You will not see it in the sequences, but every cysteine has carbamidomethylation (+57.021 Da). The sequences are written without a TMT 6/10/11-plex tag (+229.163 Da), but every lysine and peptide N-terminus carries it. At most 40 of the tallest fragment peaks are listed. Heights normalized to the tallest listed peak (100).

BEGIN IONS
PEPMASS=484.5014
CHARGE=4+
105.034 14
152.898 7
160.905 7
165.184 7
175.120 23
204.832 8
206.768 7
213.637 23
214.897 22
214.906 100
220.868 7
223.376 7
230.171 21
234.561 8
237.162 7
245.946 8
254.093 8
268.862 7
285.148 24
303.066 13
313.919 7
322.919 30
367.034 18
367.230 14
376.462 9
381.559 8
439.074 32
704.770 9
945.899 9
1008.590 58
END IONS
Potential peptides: {"HSDENDGGQPHKR": "good, 90%"}
Mods: only the fixed ones; Elemental formula: C74[13C]8H129N25[15N]2O27; Error: +0.2 ppm; Intensity explained: 27%; Backbone bonds with an ion: 4 of 12; Precursor neutral mass: 1933.976 Da
Fragment annotation: y1 (175.120), tag ion (230.171), b3^2+ (285.148), b1 (367.230), y7 (1008.590)

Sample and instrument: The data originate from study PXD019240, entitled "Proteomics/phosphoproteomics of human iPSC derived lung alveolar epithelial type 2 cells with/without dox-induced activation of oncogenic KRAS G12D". Species of origin: Homo sapiens. The protease used was trypsin. Measurements were performed with Q Exactive HF-X as the instrument. Fragment m/z values are singly charged equivalents where a charge could be assigned, and as recorded otherwise.